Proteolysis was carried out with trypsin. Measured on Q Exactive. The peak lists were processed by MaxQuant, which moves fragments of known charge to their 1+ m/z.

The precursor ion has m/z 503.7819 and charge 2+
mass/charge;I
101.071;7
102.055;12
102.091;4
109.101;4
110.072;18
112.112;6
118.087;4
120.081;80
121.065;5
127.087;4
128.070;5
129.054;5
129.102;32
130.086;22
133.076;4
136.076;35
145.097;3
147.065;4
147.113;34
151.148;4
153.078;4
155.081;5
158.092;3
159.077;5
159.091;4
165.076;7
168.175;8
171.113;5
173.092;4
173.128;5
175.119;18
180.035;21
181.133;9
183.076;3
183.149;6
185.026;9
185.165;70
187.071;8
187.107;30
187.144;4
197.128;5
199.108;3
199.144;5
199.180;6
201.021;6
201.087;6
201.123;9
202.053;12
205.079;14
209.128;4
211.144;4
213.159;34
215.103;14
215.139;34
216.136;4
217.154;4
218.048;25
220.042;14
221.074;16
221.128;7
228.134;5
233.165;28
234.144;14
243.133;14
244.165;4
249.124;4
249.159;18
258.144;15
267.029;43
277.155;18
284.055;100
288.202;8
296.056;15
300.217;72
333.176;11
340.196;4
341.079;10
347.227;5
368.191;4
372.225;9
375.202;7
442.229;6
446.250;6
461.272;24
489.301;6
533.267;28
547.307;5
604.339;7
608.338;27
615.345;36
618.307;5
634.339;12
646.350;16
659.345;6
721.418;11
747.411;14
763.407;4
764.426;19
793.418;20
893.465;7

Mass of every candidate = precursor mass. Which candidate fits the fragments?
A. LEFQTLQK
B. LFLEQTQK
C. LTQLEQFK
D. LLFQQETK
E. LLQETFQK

A, peptide LEFQTLQK.

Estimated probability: 90%
Peak labels: 147.113: y1 +K, 489.301: y4 +TLQ, 764.426: y6 +FQ, 893.465: y7 +E, 243.133: b2 +LE, 129.102: y1-H2O, 130.086: y1-NH3, 258.144: y2-NH3, 215.139: a2, 101.071: immonium Q, 102.055: immonium E, 120.081: immonium F